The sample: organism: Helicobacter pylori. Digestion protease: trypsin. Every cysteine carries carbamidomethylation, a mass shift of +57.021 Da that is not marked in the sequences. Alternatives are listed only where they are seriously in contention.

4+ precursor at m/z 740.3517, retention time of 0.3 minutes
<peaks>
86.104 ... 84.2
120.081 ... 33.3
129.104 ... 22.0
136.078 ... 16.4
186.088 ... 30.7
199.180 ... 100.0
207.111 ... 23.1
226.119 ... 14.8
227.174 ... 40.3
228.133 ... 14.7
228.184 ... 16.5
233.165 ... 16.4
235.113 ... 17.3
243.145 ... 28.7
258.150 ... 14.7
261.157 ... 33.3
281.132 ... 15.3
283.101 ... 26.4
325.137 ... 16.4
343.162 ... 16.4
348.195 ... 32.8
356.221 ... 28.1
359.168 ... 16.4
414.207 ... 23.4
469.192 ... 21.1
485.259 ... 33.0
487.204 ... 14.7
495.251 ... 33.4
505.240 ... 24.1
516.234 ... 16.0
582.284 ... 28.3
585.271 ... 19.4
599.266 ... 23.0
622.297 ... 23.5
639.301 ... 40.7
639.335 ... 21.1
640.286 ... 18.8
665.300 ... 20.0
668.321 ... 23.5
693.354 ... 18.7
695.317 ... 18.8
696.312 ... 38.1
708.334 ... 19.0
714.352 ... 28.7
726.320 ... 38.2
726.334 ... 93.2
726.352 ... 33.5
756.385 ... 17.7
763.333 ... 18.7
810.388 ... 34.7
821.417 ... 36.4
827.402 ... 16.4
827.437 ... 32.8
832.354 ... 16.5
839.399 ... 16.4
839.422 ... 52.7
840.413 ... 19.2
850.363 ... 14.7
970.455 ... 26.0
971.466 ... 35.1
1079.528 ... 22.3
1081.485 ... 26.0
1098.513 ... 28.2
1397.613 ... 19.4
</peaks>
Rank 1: LLEELDNIANTTSFNGQQMLSGSFSNK (90%)
PTMs: none
Chemical formula: C126H200N34O46S
Precursor mass error: -10.1 ppm
Backbone bonds with an ion: 13 of 26
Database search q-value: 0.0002
Taxon: Helicobacter pylori
Marked peaks:
Imm-F	120.081
a2	199.180
b2	227.174
y2-H2O	243.145
y2	261.157
b3	356.221
b4	485.259
y4	495.251
y5	582.284
y6	639.301
y7-H2O	708.334
y7	726.334
b7-NH3	810.388
y8-H2O	821.417
b7	827.402
y8	839.422
y9	970.455
y10-NH3	1081.485
y10	1098.513
y13	1397.613